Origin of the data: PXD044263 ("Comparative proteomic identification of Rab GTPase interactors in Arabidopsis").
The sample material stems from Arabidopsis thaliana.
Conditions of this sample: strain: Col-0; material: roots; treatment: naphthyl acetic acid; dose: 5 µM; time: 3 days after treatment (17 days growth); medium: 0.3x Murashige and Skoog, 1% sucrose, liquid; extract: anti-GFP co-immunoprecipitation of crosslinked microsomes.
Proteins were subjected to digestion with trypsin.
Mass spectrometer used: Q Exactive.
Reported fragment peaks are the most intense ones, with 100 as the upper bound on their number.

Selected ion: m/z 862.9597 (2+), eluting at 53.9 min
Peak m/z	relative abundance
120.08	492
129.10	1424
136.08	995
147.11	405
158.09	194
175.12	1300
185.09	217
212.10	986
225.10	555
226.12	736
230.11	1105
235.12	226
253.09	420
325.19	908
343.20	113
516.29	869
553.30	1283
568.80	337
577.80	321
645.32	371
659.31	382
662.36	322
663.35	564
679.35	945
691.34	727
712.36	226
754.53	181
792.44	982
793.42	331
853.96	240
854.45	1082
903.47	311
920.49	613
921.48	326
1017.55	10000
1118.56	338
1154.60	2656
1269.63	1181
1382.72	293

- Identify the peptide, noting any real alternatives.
  QTLLDHPQLYGVGQR
Estimated confidence: 99%

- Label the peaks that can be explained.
  175.12 (y(1) +R) | 516.29 (y(5)) | 679.35 (y(6) +Y) | 792.44 (y(7) +L) | 920.49 (y(8) +Q) | 1017.55 (y(9) +P) | 1154.60 (y(10) +H) | 577.80 (y(10)++) | 1269.63 (y(11) +D) | 1382.72 (y(12) +L) | 230.11 (b(2) +QT) | 343.20 (b(3) +L) | 158.09 (y(1)-NH3) | 903.47 (y(8)-NH3) | 212.10 (b(2)-H2O) | 325.19 (b(3)-H2O) | 553.30 (b(5)-H2O) | 691.34 (b(6)-NH3) | 853.96 (precursor-H2O++) | 854.45 (precursor-NH3++) | 225.10 (internal DH-CO) | 226.12 (internal PQ) | 235.12 (internal HP) | 253.09 (internal DH) | 136.08 (Imm-Y)